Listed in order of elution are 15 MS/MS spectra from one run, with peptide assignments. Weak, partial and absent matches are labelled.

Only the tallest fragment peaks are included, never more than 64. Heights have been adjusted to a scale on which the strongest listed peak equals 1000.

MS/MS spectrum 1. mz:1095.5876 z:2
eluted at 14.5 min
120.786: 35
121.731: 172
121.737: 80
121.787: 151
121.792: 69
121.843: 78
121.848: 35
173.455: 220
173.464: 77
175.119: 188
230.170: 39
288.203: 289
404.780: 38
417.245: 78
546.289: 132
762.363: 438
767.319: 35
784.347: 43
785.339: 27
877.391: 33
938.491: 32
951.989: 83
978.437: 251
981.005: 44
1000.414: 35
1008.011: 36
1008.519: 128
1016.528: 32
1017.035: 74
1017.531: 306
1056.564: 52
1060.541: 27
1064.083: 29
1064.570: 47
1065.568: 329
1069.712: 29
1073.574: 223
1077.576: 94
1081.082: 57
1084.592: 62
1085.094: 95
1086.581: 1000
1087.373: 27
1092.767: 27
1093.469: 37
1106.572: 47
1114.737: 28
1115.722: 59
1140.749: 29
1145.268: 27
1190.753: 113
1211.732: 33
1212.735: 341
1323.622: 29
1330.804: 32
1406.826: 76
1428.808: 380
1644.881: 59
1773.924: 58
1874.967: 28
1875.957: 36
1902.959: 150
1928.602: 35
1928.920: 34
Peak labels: 175.119 y1; 230.170 intact tag; 288.203 y2; 417.245 y3; 546.289 y4; 762.363 y6; 877.391 y7; 951.989 b10++; 978.437 y8; 1086.581 p-H2O++; 1212.735 b4; 1428.808 b6; 1644.881 b8; 1773.924 b9; 1874.967 a10; 1875.957 a10 13C; 1902.959 b10
Top hit: (+229.16)-K(+229.16)MK(+229.16)DTDSEEEIR plus a sodium ion in place of a proton (+21.982 Da), site not determined - strong
Taxon: Homo sapiens

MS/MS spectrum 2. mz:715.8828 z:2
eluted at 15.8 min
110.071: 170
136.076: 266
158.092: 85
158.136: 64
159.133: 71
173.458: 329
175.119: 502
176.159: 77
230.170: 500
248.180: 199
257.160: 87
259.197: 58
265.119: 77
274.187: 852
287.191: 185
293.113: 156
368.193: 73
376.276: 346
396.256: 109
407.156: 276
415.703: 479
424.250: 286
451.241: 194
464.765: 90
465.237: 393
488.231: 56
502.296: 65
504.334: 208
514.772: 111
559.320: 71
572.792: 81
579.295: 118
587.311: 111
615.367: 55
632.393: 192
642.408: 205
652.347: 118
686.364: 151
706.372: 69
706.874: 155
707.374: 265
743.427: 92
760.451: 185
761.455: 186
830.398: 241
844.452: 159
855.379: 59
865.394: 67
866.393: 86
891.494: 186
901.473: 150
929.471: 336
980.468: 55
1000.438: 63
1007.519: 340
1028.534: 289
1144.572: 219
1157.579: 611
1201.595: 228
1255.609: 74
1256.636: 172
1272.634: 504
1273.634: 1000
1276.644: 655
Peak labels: 110.071 immonium H; 136.076 immonium Y; 158.092 y1-NH3; 175.119 y1; 230.170 intact tag; 257.160 y2-NH3; 259.197 a1; 274.187 y2; 287.191 b1; 396.256 a2; 407.156 internal YQN(+0.98); 415.703 b5++; 424.250 b2; 465.237 b6++; 502.296 y4; 514.772 b7++; 559.320 a3; 572.792 y9++; 579.295 b8++; 587.311 b3; 706.874 p-H2O++; 707.374 p-NH3++; 830.398 b5; 844.452 y7; 901.473 a6; 929.471 b6; 1007.519 y8; 1028.534 b7; 1144.572 y9; 1157.579 b8; 1256.636 b9
Top hit: (+229.16)-GHYQN(+0.98)VVEVR - strong or (+229.16)-GHYQ(+0.98)NVVEVR - very weak
Localization is not certain.
Taxon: Homo sapiens

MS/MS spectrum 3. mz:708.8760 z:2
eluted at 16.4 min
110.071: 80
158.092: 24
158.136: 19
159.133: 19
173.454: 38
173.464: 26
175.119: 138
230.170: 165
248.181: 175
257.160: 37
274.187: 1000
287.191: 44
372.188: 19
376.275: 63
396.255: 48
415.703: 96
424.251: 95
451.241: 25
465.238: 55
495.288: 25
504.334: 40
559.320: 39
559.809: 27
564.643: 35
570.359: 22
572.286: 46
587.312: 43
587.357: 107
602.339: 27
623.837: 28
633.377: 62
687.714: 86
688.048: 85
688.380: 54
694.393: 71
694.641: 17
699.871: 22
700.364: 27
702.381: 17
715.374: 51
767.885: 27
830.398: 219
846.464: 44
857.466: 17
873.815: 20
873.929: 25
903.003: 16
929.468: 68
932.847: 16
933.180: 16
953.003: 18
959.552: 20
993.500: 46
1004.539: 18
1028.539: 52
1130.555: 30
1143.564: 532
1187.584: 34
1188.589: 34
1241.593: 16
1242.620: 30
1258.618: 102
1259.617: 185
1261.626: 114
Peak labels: 110.071 immonium H; 158.092 y1-NH3; 175.119 y1; 230.170 intact tag; 257.160 y2-NH3; 274.187 y2; 287.191 b1; 372.188 y3-NH3; 396.255 a2; 415.703 b5++; 424.251 b2; 465.238 b6++; 559.320 a3; 572.286 b8++; 587.312 b3; 587.357 y5; 699.871 p-H2O++; 700.364 p-NH3++; 702.381 y6; 715.374 b4; 830.398 b5; 929.468 b6; 993.500 y8; 1028.539 b7; 1130.555 y9; 1143.564 b8; 1242.620 b9
Top hit: (+229.16)-GHYQN(+0.98)VVDVR - very strong
Taxon: Homo sapiens

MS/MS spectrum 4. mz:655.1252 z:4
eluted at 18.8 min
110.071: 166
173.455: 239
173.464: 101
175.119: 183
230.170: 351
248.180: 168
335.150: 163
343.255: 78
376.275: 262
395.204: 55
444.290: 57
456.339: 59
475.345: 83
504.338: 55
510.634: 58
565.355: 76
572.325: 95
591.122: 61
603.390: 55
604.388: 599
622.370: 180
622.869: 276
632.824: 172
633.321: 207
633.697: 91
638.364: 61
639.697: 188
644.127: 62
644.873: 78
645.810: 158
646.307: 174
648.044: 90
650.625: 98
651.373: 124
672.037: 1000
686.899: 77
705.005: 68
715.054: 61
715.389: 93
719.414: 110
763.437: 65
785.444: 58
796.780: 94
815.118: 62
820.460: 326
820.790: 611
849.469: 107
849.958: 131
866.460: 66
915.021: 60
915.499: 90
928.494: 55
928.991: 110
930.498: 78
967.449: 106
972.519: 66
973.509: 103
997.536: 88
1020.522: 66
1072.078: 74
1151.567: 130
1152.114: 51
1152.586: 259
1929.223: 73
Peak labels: 230.170 intact tag; 376.275 y1; 444.290 b4++; 475.345 y2; 565.355 b6++; 572.325 b11+++; 604.388 y3; 622.370 b7++; 622.869 b7++ 13C; 633.697 b13+++; 650.625 p-H2O++++; 672.037 b14+++; 686.899 b8++; 715.054 b15+++; 715.389 b15+++ 13C; 719.414 y4; 849.469 b11-NH3++; 1072.078 b15++
Top hit: (+229.16)-AK(+229.16)QTLENERGELAN(+0.98)EVK(+229.16) - very strong
Taxon: Homo sapiens

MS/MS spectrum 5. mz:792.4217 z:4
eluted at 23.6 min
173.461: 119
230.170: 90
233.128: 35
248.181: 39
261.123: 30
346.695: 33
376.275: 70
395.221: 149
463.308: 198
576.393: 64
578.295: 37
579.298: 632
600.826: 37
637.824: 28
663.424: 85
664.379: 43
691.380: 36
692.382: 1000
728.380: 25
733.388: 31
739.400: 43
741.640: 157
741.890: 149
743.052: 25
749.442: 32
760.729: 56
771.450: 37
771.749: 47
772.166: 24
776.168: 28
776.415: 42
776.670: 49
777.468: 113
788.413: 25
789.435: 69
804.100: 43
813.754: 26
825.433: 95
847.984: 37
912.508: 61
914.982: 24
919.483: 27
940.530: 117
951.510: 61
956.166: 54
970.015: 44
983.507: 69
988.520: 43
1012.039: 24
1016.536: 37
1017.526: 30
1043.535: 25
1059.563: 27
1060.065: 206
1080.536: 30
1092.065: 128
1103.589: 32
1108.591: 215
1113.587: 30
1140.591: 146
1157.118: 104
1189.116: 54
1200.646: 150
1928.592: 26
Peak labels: 230.170 intact tag; 233.128 internal PY-CO; 261.123 internal PY; 376.275 y1; 463.308 y2; 576.393 y3; 579.298 b3; 600.826 y8++; 663.424 y4; 692.382 b4; 728.380 y14+++; 760.729 y15+++; 776.168 p-CH4SO++++; 776.415 p-CH4SO++++ 13C; 776.670 p-CH4SO++++ 13C2; 777.468 y5; 789.435 b5; 825.433 y17+++; 847.984 y10++; 912.508 y11++; 914.982 b12++; 940.530 y6; 970.015 y12++; 983.507 b13++; 1043.535 y13++; 1060.065 y14-CH4SO++; 1092.065 y14++; 1103.589 y7; 1108.591 y15-CH4SO++; 1140.591 y15++; 1157.118 y16-CH4SO++; 1189.116 y16++; 1200.646 y8
Top hit: (+229.16)-SFDIPPPPM(+15.99)DEK(+229.16)HPYYNSISK(+229.16) with an M+1 precursor - very strong
Taxon: Homo sapiens

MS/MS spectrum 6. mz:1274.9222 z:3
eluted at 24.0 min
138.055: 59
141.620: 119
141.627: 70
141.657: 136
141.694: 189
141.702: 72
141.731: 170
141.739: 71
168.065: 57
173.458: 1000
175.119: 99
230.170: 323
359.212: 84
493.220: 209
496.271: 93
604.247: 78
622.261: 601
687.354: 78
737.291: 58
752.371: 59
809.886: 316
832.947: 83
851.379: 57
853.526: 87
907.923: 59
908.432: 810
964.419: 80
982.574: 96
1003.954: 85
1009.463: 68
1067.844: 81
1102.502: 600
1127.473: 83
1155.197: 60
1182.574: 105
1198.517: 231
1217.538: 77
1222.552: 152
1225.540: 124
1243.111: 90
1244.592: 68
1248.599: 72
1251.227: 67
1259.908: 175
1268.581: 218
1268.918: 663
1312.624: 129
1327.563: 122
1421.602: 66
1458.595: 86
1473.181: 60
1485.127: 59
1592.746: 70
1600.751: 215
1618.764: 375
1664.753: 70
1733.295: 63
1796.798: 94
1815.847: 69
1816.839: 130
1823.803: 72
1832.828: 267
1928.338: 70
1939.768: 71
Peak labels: 175.119 y1; 230.170 intact tag; 359.212 b1; 493.220 y4; 496.271 b2; 604.247 y5-H2O; 622.261 y5; 737.291 y6; 752.371 b8++; 809.886 b9++; 853.526 b3; 908.432 y13++; 964.419 y8; 982.574 b4; 1003.954 b12++; 1009.463 y15++; 1102.502 y16++; 1127.473 y9; 1182.574 b13++; 1198.517 y10; 1225.540 y18++; 1268.581 p-H2O+++; 1268.918 p-NH3+++; 1312.624 b15++; 1327.563 y11; 1458.595 y12; 1485.127 y22++; 1600.751 b20++; 1618.764 b9; 1815.847 y13; 1816.839 y13 13C
Top hit: (+229.16)-EHK(+229.16)ETC(+57.02)EMDWSDK(+229.16)MEAYNIDETC(+57.02)GR with an M+1 precursor - very strong
Taxon: Homo sapiens

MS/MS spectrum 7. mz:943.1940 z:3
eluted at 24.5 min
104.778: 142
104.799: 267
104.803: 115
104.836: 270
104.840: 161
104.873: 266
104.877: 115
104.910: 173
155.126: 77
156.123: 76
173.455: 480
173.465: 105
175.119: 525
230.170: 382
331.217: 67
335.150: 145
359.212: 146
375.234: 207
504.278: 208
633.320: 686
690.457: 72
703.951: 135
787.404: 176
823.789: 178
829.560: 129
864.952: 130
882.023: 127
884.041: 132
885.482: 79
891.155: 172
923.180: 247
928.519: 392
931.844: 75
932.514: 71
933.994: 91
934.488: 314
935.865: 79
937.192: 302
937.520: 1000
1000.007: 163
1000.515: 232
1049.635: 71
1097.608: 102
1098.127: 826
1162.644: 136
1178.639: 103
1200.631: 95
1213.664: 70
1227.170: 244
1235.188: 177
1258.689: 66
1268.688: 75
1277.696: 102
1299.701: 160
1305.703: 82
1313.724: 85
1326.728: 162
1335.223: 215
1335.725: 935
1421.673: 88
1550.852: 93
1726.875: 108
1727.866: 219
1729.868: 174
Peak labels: no assignments
Top hit: unassigned

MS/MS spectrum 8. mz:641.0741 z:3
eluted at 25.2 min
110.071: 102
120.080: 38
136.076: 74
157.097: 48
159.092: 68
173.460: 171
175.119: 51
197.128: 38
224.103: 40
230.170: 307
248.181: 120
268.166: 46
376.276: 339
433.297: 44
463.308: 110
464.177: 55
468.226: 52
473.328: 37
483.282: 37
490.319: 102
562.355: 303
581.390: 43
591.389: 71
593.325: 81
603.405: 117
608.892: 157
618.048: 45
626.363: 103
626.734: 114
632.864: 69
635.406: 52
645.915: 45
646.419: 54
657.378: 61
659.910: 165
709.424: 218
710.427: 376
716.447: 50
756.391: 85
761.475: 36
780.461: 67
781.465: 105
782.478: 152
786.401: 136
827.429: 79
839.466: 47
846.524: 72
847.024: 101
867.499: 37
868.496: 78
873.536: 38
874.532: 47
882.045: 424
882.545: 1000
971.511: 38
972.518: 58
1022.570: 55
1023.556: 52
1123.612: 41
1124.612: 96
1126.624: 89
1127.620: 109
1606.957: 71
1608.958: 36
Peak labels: 230.170 intact tag; 376.276 y1; 433.297 y2; 490.319 y3; 603.405 y4; 659.910 b8++; 716.447 b9++; 761.475 y10++
Top hit: (+229.16)-GIK(+229.16)PVTLELGGK(+229.16), carrying a sodium ion in place of a proton (+21.982 Da) at an undetermined site - weak

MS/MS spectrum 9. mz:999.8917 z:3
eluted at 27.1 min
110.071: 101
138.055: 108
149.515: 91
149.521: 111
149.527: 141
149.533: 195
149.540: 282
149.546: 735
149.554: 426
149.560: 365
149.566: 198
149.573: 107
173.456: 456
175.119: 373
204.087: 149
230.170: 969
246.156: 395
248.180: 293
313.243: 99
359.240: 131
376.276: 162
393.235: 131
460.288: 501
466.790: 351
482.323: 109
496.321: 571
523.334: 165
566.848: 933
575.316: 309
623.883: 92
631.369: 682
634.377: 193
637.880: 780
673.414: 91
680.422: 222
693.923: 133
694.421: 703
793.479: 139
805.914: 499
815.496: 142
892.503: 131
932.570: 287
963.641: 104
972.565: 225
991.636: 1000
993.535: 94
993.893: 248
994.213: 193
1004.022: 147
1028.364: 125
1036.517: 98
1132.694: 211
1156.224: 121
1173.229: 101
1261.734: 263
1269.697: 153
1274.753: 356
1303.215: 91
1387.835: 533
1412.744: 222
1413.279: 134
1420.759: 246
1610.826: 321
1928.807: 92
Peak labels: 175.119 y1; 230.170 intact tag; 246.156 y2; 359.240 y3; 393.235 b1; 460.288 y4; 466.790 y6++; 496.321 b5++; 523.334 y7++; 566.848 y8++; 575.316 y5; 631.369 y9++; 634.377 b4; 637.880 b8++; 694.421 b9++; 793.479 b11++; 805.914 y12++; 932.570 y6; 963.641 a5; 991.636 b5; 993.893 p-H2O+++; 994.213 p-NH3+++; 1004.022 y16++; 1132.694 y8; 1261.734 y9; 1269.697 b17++; 1274.753 b8; 1303.215 y20++; 1387.835 b9; 1610.826 y12
Top hit: (+229.16)-YAGLK(+229.16)PGELPTC(+47.98)ESLK(+229.16)DTIAR - strong
Taxon: Homo sapiens

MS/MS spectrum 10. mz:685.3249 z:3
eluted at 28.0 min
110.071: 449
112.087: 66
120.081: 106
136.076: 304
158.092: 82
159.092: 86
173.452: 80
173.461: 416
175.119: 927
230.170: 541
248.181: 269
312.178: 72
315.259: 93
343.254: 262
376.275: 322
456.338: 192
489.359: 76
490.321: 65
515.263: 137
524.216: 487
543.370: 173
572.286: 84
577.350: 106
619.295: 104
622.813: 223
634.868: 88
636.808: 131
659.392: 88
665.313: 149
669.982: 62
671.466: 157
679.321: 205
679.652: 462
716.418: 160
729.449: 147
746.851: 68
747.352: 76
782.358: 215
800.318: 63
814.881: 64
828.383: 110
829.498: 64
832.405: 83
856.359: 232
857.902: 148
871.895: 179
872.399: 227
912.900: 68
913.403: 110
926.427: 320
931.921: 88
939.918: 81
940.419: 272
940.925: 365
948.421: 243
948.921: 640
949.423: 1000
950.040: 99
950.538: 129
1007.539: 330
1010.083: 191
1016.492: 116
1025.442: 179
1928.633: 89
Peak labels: 110.071 immonium H; 112.087 immonium R-NH3; 136.076 immonium Y; 158.092 y1-NH3; 159.092 immonium W; 175.119 y1; 230.170 intact tag; 312.178 y2; 315.259 a1; 343.254 b1; 456.338 b2; 543.370 b3; 619.295 y5; 679.321 p-H2O+++; 679.652 p-NH3+++; 729.449 b4; 782.358 y6; 856.359 y13++; 931.921 b13-NH3++; 940.419 b13++; 940.925 b13++ 13C; 1025.442 y8
Top hit: (+229.16)-LISWYDNEYGYSHR with a sodium ion in place of a proton (+21.982 Da); the site is not settled - strong
Taxon: Homo sapiens

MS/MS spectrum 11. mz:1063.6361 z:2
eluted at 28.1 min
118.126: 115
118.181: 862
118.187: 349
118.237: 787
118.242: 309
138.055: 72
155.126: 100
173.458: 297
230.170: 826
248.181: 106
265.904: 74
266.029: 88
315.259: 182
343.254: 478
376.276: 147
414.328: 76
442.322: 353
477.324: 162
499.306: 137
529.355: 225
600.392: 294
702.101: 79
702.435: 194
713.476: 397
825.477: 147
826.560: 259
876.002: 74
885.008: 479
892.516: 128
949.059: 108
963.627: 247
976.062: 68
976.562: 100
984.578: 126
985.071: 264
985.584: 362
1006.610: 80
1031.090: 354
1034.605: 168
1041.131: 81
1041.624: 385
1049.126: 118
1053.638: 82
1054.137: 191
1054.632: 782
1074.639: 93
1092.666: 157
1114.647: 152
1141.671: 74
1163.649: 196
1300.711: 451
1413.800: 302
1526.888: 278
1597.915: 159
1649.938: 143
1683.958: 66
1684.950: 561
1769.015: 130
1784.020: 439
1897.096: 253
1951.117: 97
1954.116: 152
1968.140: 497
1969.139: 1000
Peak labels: 230.170 intact tag; 315.259 a1; 343.254 b1; 376.276 y1; 414.328 a2; 442.322 b2; 477.324 y2; 529.355 b3; 600.392 b4; 713.476 b5; 825.477 b11++; 826.560 b6; 876.002 b12++; 892.516 y12++; 963.627 y4; 1006.610 a8; 1034.605 b8; 1054.632 p-H2O++; 1092.666 y5; 1163.649 b9; 1300.711 y7; 1413.800 y8; 1526.888 y9; 1597.915 y10; 1649.938 b11; 1684.950 y11; 1784.020 y12
Top hit: (+229.16)-LVSALIGEEK(+229.16)ETK(+229.16), carrying a sodium ion in place of a proton (+21.982 Da) at an undetermined site - strong
Taxon: Homo sapiens

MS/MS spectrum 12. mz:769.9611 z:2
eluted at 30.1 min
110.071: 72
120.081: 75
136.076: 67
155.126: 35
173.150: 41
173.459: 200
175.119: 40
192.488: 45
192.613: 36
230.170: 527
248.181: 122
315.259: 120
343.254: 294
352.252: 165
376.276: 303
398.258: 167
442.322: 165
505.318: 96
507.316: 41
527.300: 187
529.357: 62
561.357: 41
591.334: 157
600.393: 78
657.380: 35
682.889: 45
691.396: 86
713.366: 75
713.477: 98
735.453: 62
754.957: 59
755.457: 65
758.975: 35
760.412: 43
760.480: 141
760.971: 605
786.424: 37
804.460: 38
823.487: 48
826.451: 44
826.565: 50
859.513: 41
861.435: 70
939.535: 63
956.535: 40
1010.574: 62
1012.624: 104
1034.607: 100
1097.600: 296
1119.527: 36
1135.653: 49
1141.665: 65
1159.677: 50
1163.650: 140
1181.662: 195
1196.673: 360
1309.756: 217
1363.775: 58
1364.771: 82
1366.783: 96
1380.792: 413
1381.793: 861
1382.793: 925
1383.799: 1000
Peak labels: 230.170 intact tag; 315.259 a1; 343.254 b1; 376.276 y1; 442.322 b2; 527.300 y2; 529.357 b3; 600.393 b4; 713.366 y4; 713.477 b5; 826.451 y5; 826.565 b6; 939.535 y6; 1010.574 y7; 1012.624 b8; 1097.600 y8; 1135.653 a9; 1163.650 b9; 1196.673 y9
Top hit: (+229.16)-LVSALIGEEK(+229.16) with a sodium ion in place of a proton (+21.982 Da) (unlocalised) - strong
Taxon: Homo sapiens

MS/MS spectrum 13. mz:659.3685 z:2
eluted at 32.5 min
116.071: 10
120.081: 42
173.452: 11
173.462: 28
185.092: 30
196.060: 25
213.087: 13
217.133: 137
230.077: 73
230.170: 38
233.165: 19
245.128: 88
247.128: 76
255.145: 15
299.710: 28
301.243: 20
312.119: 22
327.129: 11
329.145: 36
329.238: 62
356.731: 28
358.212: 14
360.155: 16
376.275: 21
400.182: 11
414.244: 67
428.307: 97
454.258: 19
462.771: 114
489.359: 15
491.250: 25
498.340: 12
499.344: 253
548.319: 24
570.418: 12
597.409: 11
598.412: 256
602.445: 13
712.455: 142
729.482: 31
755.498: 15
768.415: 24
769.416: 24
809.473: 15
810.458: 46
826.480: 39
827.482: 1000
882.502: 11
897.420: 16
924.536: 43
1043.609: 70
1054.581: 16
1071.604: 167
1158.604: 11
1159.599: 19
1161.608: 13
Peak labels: 120.081 immonium F; 185.092 internal DP-CO; 213.087 internal DP; 217.133 internal PF-CO; 230.077 internal ND; 230.170 intact tag; 245.128 internal PF; 247.128 y2; 301.243 a1; 327.129 internal NDP; 329.145 internal VND; 329.238 b1; 358.212 internal PFI; 360.155 internal DPF; 400.182 internal AVND; 428.307 b2; 491.250 y4; 499.344 b3; 570.418 a4; 598.412 b4; 712.455 b5; 809.473 b6-H2O; 810.458 b6-NH3; 827.482 b6; 924.536 b7; 1043.609 a8; 1054.581 b8-NH3; 1071.604 b8
Top hit: (+229.16)-VVAVNDPFID - very strong
Taxon: Homo sapiens

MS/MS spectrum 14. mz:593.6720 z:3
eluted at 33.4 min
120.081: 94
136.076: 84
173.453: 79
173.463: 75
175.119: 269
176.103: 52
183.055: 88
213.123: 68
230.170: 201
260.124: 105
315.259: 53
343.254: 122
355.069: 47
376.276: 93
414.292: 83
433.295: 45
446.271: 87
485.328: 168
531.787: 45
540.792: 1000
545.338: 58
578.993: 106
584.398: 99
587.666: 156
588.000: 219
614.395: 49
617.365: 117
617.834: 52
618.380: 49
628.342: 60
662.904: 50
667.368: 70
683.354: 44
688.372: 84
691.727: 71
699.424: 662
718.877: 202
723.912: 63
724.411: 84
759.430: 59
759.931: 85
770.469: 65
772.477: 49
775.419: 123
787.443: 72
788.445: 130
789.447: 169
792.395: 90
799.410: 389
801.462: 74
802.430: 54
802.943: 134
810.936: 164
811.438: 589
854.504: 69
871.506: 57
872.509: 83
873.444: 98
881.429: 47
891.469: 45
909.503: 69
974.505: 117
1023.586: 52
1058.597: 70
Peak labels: no assignments
Top hit: none found

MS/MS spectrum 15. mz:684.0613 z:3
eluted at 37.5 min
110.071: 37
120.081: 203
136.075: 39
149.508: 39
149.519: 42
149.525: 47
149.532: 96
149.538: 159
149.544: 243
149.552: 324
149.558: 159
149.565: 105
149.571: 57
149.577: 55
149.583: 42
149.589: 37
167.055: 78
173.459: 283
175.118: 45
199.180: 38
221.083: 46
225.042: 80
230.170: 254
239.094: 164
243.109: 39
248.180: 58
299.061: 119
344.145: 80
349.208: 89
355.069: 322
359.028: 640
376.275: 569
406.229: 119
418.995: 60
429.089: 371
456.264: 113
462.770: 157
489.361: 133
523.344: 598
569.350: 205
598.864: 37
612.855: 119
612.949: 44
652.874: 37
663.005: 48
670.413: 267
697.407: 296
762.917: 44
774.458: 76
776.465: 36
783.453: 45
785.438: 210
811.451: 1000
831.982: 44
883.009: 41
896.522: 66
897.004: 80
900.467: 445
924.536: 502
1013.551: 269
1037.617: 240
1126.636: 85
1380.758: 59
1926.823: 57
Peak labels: 120.081 immonium F; 230.170 intact tag; 243.109 internal QN; 344.145 internal LDD; 376.275 y1; 456.264 b2; 523.344 y2; 569.350 b3; 670.413 y3; 697.407 b4; 783.453 a5; 785.438 y4; 811.451 b5; 900.467 y5; 924.536 b6; 1013.551 y6; 1037.617 b7; 1126.636 y7; 1380.758 b10
Top hit: (+229.16)-PELQNLLLDDFFK(+229.16) - very strong
Taxon: Homo sapiens

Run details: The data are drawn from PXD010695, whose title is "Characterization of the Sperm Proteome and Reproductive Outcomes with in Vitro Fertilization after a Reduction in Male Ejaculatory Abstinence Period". Organism: Homo sapiens. The sample: material: sperm from semen; clinical group: normal. Proteins were subjected to digestion with trypsin. Mass spectrometer: Orbitrap Fusion. Fragmentation method: HCD.